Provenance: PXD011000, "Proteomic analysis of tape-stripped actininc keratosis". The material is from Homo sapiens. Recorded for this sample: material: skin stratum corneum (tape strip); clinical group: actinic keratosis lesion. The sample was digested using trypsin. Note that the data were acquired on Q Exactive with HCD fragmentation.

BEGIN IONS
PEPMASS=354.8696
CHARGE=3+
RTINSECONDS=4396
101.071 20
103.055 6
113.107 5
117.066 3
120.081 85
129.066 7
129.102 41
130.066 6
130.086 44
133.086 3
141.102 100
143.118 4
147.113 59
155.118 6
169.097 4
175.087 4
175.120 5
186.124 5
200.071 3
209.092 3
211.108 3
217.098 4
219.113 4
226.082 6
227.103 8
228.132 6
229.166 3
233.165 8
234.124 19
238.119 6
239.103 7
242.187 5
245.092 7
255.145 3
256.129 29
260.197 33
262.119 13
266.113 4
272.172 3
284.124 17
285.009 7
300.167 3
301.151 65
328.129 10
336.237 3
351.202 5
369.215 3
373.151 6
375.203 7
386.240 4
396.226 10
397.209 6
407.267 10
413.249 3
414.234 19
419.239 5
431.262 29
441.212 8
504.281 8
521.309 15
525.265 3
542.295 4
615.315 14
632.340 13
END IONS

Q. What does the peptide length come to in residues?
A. Its length is 8 residues.

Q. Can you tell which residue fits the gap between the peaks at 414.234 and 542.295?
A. The separation is 128.061, consistent with glutamine (Q) at residue mass 128.059.

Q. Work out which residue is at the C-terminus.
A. K = lysine.

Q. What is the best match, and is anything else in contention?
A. (+57.02)-KDLQNFLK, good

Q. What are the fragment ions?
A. Imm-Q = 101.071; Imm-F = 120.081; y1-H2O+ = 129.102; y1-NH3+ = 130.086; y1+ = 147.113; b1+ = 186.124; internal-NF-CO = 234.124; y2-H2O+ = 242.187; y2+ = 260.197; internal-NF = 262.119; b2-NH3+ = 284.124; b2+ = 301.151; internal-NFL = 375.203; a3+ = 386.240; b3-H2O+ = 396.226; b3-NH3+ = 397.209; y3+ = 407.267; b3+ = 414.234; y4-NH3+ = 504.281; y4+ = 521.309; b4-NH3+ = 525.265; b4+ = 542.295; y5-NH3+ = 632.340

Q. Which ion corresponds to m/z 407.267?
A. The identity of the m/z 407.267 peak is y3+: the last 3 residues (FLK), charge 1+.